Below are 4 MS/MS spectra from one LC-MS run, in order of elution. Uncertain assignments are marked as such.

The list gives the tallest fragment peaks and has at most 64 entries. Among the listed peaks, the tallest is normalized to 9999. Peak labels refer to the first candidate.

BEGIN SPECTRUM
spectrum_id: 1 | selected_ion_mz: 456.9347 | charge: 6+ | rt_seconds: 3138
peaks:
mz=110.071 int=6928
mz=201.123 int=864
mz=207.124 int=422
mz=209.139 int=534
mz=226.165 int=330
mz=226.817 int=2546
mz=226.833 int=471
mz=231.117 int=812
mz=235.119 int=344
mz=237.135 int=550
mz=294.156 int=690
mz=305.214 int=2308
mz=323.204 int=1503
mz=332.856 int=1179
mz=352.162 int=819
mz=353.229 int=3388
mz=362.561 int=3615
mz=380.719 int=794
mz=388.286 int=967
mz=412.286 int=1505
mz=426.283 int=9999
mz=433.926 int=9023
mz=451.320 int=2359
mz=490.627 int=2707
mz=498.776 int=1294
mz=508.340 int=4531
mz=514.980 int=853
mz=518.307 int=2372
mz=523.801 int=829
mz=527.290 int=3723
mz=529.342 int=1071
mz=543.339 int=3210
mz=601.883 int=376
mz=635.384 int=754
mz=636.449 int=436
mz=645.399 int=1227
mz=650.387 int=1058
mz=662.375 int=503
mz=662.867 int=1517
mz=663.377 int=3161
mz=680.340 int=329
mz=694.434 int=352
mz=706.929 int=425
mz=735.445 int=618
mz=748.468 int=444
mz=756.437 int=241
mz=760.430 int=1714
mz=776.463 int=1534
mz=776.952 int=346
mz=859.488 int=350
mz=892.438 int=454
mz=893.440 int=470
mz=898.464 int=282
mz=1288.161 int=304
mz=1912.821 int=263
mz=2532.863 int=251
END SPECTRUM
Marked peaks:
- y1, 451.32
- y1²⁺, 226.17
- y2, 508.34
- y3, 645.40
- y3²⁺, 323.20
- y4, 760.43
- y4²⁺, 380.72
- y5, 859.49
- y6²⁺, 498.78
- y6³⁺, 332.86
- y7²⁺, 527.29
- y10²⁺, 662.87
- b2²⁺, 426.28
- b4²⁺, 543.34
- b4³⁺, 362.56
- b6²⁺, 650.39
- b6³⁺, 433.93
- b7²⁺, 706.93
- b8²⁺, 735.45
- b8³⁺, 490.63
- b9-H2O²⁺, 776.95
- internal PH-CO, 207.12
- internal HV-CO, 209.14
- internal PH, 235.12
- internal HV, 237.14
- internal GHV, 294.16
- internal HVN[Deamidated], 352.16
- imm H, 110.07
- cleaved tag, 305.21
Assignment: [TMTpro]-NK[TMTpro]PHVN[Deamidated]IGTIGHVDHGK[TMTpro]
Estimated confidence: high
Observed mass: 2735.565 Da

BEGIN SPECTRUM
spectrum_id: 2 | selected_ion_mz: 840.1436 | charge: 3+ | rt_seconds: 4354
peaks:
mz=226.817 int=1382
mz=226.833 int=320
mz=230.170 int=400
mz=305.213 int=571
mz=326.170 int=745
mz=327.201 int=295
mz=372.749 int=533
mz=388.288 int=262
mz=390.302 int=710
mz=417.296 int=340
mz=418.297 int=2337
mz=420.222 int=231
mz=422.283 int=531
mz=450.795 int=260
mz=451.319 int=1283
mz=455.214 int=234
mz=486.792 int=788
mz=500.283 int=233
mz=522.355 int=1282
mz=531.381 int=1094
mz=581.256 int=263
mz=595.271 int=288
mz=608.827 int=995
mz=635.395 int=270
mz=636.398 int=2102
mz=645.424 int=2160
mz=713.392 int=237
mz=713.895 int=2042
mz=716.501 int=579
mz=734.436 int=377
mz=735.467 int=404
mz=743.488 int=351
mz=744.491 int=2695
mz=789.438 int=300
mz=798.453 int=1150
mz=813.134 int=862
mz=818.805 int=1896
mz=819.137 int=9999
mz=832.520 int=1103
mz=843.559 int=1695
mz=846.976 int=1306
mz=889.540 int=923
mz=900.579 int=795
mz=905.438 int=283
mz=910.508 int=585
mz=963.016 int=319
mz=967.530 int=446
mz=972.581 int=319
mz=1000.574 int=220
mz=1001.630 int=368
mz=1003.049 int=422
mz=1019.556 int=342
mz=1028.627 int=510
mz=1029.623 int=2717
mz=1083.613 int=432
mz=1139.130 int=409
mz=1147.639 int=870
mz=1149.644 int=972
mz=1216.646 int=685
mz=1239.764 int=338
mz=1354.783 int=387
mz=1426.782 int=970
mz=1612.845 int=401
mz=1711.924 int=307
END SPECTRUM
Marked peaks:
- y1, 451.32
- y2, 522.36
- y3, 636.40
- y4, 735.47
- y5, 832.52
- y6, 889.54
- b1, 418.30
- b2, 531.38
- b3, 645.42
- b4, 744.49
- a1, 390.30
- a4, 716.50
- internal PID, 326.17
- internal INV, 327.20
- internal EPID, 455.21
- cleaved tag, 305.21
Assignment: [TMTpro]-IINVIGEPIDEMGPVNAK[TMTpro] selected as M+1
Estimated confidence: very high
Observed mass: 2517.409 Da (M+1 peak)

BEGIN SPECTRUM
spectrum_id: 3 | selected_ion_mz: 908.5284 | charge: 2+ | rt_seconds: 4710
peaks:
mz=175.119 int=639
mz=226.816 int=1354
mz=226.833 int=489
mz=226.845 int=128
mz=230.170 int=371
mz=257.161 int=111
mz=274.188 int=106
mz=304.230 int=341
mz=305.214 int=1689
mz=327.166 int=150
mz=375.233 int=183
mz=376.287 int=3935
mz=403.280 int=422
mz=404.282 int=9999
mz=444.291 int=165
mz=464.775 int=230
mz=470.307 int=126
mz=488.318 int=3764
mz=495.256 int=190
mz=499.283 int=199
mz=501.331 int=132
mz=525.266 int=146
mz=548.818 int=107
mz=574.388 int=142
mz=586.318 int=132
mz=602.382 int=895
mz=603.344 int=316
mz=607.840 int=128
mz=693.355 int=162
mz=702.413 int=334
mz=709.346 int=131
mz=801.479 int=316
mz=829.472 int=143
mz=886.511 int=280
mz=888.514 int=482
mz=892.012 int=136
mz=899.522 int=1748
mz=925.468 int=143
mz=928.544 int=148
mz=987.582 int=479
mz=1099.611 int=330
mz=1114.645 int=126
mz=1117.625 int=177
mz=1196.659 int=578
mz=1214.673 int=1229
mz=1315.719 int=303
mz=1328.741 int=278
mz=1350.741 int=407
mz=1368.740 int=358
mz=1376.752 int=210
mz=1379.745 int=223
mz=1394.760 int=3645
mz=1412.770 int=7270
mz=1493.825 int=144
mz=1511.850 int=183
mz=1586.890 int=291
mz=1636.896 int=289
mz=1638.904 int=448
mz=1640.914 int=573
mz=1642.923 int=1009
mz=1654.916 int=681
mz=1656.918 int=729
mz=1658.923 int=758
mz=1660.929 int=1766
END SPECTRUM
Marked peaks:
- y1, 175.12
- y2, 274.19
- y3, 375.23
- y4, 488.32
- y5, 603.34
- y6, 702.41
- y7, 801.48
- y8, 888.51
- y9, 987.58
- y11, 1214.67
- y11²⁺, 607.84
- y12, 1315.72
- y13, 1412.77
- b1, 404.28
- b2, 501.33
- b3, 602.38
- b5, 829.47
- b6, 928.54
- b8, 1114.65
- b10, 1328.74
- y2-NH3, 257.16
- y4-H2O, 470.31
- y5-NH3, 586.32
- y11-H2O, 1196.66
- y13-H2O, 1394.76
- a1, 376.29
- a3, 574.39
- prec-H2O²⁺, 899.52
- internal P[Oxidation]NV, 327.17
- internal PTP[Oxidation]NV, 525.27
- cleaved tag, 305.21
Assignment: [TMTpro]-VPTP[Oxidation]NVSVVDLTVR
Estimated confidence: low
Observed mass: 1815.042 Da

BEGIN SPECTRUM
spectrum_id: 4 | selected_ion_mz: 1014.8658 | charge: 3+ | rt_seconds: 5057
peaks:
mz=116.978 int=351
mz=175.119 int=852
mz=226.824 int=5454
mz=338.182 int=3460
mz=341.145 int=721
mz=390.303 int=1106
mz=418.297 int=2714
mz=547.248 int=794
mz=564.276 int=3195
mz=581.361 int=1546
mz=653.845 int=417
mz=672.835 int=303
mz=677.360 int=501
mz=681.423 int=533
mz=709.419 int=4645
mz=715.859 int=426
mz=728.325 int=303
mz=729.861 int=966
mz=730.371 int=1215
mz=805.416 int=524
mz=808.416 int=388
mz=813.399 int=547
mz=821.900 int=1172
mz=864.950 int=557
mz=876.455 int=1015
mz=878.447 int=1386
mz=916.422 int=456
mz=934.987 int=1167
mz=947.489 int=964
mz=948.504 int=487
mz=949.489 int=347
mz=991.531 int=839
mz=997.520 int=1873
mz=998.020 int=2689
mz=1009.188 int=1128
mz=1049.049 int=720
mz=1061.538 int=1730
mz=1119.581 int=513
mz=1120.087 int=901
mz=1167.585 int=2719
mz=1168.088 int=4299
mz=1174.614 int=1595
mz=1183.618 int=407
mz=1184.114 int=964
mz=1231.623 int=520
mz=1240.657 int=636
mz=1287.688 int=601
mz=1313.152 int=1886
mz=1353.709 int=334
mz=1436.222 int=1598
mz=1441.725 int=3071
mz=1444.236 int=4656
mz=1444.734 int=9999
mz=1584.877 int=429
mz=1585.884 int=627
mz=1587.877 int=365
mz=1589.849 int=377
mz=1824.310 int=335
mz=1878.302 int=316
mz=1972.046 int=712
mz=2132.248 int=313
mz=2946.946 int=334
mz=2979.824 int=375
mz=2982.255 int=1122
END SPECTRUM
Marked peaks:
- y1, 175.12
- y2, 338.18
- y4, 564.28
- y5, 677.36
- y6, 805.42
- y7, 876.46
- y8, 947.49
- y9, 1061.54
- y10, 1174.61
- y14, 1584.88
- y18, 1972.05
- y21²⁺, 1167.59
- y22²⁺, 1231.62
- y23²⁺, 1313.15
- b1, 418.30
- b2, 581.36
- b3, 709.42
- y4-NH3, 547.25
- a1, 390.30
- a3, 681.42
- prec-NH3³⁺, 1009.19
- y21²⁺ 13C, 1168.09
- y14 13C, 1585.88
Assignment: [TMTpro]-LYQPQDATTNPSLILNAAQIPEYR and a sodium ion in place of a proton (+21.982 Da), position not fixed by the fragments
Estimated confidence: high
Observed mass: 3041.576 Da

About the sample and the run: Proteolytic enzyme: trypsin. Mass spectrometer: Orbitrap Fusion Lumos.